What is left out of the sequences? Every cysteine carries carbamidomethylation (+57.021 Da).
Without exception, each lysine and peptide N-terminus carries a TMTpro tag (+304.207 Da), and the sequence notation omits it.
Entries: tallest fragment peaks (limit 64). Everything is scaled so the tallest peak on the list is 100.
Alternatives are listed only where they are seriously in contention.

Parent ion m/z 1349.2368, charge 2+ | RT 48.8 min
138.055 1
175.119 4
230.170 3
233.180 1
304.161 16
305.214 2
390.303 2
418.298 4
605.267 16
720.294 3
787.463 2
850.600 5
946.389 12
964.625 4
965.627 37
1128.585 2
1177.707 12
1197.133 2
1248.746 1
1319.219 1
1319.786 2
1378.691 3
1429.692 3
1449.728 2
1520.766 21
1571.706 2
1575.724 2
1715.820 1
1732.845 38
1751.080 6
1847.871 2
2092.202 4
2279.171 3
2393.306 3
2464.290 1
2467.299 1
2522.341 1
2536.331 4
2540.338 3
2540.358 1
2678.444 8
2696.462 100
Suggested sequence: IKDPDAAKPEDWDER, 0.99
Modifications: only the fixed ones
Molecular formula: C101[13C]21H192N24[15N]6O37
Theoretical neutral mass: 2696.4591 Da
Error: -0.0 ppm
Intensity explained: 55%
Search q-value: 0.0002
Protein match: Calreticulin (Calr, P18418)
Neutral mass: 2696.459 Da
Residues whose order the peaks leave open: P4-D5, P9-E10, W12-D13
Peaks accounted for: [(175.12, "y(1)"), (304.16, "y(2)"), (605.27, "y(4)"), (720.29, "y(5)"), (946.39, "y(7)"), (1378.69, "y(8)"), (1449.73, "y(9)"), (1520.77, "y(10)"), (1732.85, "y(12)"), (1847.87, "y(13)"), (418.30, "b(1)"), (850.60, "b(2)"), (965.63, "b(3)"), (1177.71, "b(5)"), (1248.75, "b(6)"), (1319.79, "b(7)"), (1715.82, "y(12)-NH3"), (390.30, "a(1)"), (787.46, "int PDAAK"), (305.21, "intact tag")]

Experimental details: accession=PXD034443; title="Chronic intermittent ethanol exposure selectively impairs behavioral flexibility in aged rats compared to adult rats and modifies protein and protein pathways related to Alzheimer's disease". Taxon: Rattus norvegicus. Experimental condition: material: hippocampus; time: aged (70 weeks old at start); tmt mix: ethanol gavage and water gavage rats; fraction: 24. The sample was digested using trypsin. Data acquired on Q Exactive HF.